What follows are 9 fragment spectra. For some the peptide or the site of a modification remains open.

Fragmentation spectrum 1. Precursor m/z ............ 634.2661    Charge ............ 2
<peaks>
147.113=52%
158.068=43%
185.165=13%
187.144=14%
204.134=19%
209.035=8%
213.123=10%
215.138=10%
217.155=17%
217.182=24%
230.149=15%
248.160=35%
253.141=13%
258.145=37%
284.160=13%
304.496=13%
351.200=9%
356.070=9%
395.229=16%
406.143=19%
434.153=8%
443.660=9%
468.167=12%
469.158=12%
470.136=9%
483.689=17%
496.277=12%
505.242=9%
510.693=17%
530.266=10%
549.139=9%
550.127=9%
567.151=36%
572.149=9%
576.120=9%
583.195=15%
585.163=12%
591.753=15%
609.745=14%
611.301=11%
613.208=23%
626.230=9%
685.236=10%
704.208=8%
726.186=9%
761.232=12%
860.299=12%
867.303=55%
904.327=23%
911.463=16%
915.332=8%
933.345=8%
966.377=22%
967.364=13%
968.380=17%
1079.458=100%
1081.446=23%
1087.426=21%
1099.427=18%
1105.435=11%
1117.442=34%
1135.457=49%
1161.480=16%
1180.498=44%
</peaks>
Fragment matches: no assignments
Peptide call: unassigned

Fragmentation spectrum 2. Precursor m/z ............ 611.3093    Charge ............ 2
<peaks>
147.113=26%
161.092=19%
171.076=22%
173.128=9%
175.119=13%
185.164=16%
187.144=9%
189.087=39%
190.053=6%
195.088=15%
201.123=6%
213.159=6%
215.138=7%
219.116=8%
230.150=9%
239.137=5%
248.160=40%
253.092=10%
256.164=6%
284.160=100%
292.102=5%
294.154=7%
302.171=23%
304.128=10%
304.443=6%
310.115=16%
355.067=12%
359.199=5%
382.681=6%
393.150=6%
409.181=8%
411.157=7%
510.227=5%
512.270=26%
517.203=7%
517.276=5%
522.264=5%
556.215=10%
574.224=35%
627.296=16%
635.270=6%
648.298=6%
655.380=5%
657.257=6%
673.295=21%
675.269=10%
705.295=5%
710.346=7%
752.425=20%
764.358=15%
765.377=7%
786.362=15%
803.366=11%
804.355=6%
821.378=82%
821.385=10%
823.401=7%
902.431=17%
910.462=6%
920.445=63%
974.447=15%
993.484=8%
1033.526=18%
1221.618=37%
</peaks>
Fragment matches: no assignments
Peptide call: no confident match

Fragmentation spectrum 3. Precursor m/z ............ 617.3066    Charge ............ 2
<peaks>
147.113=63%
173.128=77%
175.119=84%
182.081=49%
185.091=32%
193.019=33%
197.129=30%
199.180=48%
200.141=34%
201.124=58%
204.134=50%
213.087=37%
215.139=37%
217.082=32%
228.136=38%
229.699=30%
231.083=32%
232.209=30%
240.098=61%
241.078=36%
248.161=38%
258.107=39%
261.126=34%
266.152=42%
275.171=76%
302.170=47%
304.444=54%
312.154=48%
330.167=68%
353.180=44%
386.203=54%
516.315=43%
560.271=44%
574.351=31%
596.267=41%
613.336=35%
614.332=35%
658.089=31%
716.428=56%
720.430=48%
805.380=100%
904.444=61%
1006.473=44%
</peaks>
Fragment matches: no assignments
Peptide call: not identified

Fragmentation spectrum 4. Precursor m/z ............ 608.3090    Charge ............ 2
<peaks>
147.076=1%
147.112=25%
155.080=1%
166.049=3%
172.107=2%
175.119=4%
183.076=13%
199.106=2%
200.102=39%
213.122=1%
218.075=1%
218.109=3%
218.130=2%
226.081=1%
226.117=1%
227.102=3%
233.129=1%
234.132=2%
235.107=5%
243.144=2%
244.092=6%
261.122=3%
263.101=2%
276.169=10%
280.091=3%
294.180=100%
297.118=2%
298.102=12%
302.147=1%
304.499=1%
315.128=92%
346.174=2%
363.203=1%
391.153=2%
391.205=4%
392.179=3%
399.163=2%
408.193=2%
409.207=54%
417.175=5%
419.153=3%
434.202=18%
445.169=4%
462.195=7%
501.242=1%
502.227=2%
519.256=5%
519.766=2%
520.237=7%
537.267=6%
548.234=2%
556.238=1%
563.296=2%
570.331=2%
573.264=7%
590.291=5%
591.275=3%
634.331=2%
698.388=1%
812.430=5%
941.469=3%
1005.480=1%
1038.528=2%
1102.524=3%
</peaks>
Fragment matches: [(175.12, "y1 +R"), (563.30, "y4 +IQM(ox)"), (634.33, "y5 +A"), (1005.48, "y8 +ENQ"), (1102.52, "y9 +P"), (570.33, "y5-CH4SO"), (698.39, "y6-CH4SO"), (812.43, "y7-CH4SO"), (1038.53, "y9-CH4SO")]
Peptide call: LPENQAIQM(ox)R
How sure: 0.30

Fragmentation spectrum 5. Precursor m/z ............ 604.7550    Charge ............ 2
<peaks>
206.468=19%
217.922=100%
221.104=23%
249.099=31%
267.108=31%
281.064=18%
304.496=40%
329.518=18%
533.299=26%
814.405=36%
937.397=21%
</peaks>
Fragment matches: [(533.30, "y5"), (267.11, "b2 +EH"), (249.10, "b2-H2O")]
Peptide call: EHM(ox)M(ox)DGVTTR
How sure: 0.60

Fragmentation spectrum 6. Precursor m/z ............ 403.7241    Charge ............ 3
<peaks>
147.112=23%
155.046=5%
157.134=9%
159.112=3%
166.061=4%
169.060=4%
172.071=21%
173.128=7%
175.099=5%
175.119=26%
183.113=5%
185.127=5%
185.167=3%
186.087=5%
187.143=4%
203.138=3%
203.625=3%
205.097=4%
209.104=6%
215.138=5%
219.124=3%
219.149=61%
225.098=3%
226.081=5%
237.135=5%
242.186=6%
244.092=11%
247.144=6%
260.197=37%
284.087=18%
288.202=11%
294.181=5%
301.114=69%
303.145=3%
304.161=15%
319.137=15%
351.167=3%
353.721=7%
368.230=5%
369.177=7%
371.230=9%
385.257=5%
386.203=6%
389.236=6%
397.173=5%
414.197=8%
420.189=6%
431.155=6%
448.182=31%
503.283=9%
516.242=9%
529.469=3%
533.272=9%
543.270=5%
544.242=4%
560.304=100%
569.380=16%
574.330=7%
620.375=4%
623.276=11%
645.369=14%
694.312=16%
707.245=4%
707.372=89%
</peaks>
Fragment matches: no assignments
Peptide call: no peptide assigned

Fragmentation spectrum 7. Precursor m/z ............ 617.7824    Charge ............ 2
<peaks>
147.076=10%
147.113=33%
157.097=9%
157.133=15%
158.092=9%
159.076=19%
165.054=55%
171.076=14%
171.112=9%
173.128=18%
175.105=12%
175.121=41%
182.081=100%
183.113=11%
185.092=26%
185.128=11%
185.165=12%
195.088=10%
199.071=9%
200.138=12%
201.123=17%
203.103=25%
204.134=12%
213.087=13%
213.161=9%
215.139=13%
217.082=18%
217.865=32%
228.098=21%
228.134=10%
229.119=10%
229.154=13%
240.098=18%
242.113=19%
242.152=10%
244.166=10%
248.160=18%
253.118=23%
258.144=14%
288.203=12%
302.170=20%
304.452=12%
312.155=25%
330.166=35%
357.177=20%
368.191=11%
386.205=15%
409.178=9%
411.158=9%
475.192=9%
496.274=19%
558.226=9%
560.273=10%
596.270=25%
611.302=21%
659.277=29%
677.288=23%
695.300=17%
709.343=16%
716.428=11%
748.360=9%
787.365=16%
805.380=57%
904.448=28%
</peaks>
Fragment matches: no assignments
Peptide call: unidentified

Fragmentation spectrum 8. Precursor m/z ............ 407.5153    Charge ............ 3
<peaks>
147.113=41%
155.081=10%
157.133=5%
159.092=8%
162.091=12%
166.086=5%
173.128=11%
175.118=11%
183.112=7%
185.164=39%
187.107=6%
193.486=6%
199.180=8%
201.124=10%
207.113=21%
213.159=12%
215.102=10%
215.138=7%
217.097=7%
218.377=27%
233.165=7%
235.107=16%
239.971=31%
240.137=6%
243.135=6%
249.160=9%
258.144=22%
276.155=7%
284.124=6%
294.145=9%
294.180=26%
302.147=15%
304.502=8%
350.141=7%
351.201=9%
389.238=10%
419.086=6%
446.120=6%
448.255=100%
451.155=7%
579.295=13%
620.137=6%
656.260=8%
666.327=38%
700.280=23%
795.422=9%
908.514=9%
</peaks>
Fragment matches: no assignments
Peptide call: unknown

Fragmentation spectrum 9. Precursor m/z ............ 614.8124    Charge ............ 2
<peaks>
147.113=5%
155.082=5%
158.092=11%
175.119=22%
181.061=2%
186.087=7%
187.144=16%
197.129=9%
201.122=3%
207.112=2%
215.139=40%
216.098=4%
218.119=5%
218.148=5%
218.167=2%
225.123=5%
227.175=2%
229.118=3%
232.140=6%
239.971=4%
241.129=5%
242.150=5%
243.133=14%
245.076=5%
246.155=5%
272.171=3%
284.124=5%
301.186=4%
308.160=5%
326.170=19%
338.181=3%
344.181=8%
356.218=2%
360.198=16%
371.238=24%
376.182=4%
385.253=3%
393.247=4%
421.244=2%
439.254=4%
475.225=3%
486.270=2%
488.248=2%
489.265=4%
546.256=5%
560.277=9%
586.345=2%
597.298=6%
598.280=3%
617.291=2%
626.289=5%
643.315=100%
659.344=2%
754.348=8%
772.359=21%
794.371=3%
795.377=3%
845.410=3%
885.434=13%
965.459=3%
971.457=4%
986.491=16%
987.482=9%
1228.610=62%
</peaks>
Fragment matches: no assignments
Peptide call: unassigned

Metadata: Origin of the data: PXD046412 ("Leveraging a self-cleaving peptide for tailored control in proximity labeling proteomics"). The sample derives from Homo sapiens. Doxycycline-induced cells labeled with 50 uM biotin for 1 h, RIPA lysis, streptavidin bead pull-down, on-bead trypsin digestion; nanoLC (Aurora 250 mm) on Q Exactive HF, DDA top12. The digest was prepared with trypsin. The instrument used was Q Exactive HF. Fragment m/z values are singly charged equivalents where a charge could be assigned, and as recorded otherwise.